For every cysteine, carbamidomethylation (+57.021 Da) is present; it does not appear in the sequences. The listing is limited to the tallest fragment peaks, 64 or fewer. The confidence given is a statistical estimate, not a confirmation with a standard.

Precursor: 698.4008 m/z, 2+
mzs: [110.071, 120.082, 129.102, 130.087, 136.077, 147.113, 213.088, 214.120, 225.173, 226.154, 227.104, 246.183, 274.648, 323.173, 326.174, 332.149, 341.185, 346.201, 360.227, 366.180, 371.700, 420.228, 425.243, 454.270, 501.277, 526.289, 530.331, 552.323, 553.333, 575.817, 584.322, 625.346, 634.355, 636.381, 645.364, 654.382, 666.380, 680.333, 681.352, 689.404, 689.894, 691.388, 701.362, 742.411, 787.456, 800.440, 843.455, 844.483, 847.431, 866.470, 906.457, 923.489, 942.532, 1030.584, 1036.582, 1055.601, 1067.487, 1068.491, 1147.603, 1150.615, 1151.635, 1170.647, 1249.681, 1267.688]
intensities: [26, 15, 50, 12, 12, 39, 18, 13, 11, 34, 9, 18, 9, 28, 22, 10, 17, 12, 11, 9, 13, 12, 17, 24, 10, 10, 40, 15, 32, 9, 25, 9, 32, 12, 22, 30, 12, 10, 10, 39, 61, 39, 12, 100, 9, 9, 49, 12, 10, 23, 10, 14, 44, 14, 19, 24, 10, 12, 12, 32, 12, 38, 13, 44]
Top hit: KPDIVTPN(deam)GLNVK - probable
PTMs: deamidation on N8
Precursor error: +7.2 ppm
Intensity explained: 73%
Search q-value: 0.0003
Protein's organism: Mus musculus
Measured neutral mass: 1394.787 Da
Peak identities:
- 129.10: y1-H2O
- 130.09: y1-NH3
- 147.11: y1
- 213.09: PD internal
- 214.12: NV internal
- 226.15: b2
- 246.18: y2
- 323.17: b3-H2O
- 326.17: PDI internal
- 341.19: b3
- 360.23: y3
- 425.24: PDIV internal
- 454.27: b4
- 526.29: PDIVT internal
- 530.33: y5
- 553.33: b5
- 575.82: b11^2
- 625.35: b12^2
- 634.36: y12^2
- 636.38: b6-H2O
- 645.36: y6
- 654.38: b6
- 689.40: prec-H2O^2
- 689.89: prec-NH3^2
- 742.41: y7
- 843.46: y8
- 866.47: b8
- 906.46: b9-NH3
- 923.49: b9
- 942.53: y9
- 1036.58: b10
- 1055.60: y10
- 1150.62: b11
- 1170.65: y11
- 1249.68: b12
- 1267.69: y12

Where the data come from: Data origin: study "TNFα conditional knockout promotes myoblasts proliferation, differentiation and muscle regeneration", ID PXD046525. The specimen is from Mus musculus. The study asks how loss of TNFα in muscle affects myoblast differentiation and which proteins in the TNFα pathway change. Primary myoblasts from floxed control and TNFα conditional knockout mice were differentiated for 2 days, and their nuclear and cytoplasmic proteins were profiled separately. The sample: material: primary myoblasts; genotype: floxed control (Tnf flox); time: 2 days differentiation; extract: cytoplasmic protein fraction. The digesting enzyme was trypsin. The instrument was Orbitrap Exploris 480, and the fragmentation method was HCD.